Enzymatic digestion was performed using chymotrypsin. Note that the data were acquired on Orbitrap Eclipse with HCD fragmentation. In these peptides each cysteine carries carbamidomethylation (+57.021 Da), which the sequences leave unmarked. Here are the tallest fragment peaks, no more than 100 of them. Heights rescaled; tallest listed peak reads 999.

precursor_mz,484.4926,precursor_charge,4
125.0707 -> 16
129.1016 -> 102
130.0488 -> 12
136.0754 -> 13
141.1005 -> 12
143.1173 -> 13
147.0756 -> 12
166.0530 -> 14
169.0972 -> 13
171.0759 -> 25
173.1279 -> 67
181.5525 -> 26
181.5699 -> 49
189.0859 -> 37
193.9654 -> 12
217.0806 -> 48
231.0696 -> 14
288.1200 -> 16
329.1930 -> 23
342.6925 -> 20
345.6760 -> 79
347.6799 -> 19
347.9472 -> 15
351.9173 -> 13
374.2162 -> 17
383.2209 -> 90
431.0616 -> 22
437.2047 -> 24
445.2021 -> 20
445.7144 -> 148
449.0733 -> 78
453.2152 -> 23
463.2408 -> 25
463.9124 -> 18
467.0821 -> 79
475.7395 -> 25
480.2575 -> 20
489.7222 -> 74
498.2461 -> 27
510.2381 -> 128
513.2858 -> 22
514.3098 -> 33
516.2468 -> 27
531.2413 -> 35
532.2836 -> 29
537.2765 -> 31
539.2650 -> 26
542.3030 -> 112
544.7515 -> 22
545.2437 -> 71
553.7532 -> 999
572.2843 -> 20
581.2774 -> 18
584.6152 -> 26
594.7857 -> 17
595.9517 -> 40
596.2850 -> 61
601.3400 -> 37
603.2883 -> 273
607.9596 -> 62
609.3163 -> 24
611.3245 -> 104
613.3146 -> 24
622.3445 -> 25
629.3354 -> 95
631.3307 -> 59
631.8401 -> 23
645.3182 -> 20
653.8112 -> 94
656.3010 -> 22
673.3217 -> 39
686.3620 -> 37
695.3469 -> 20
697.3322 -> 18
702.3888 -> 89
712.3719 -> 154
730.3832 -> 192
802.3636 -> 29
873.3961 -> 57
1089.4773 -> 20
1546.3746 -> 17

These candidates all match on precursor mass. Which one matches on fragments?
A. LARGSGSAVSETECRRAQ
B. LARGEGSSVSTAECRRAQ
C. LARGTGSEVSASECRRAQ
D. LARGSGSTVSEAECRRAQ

Answer: D

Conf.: 0.99
Peak assignments:
- 130.0488: y1-NH3+
- 147.0756: y1+
- 171.0759: int ST-H2O
- 189.0859: int ST
- 217.0806: int SE
- 288.1200: int SEA
- 345.6760: y5++
- 374.2162: y3+
- 437.2047: y7-NH3++
- 445.7144: y7++
- 510.2381: y8++
- 513.2858: y4-NH3+
- 514.3098: a6+
- 542.3030: b6+
- 544.7515: y9-H2O++
- 545.2437: y9-NH3++
- 553.7532: y9++
- 601.3400: a7+
- 603.2883: y10++
- 607.9596: y17+++
- 611.3245: b7-H2O+
- 629.3354: b7+
- 653.8112: y11++
- 673.3217: y5-NH3+
- 697.3322: y12++
- 702.3888: a8+
- 712.3719: b8-H2O+
- 730.3832: b8+
- 802.3636: y6-NH3+
- 873.3961: y7-NH3+
- 1089.4773: y9-NH3+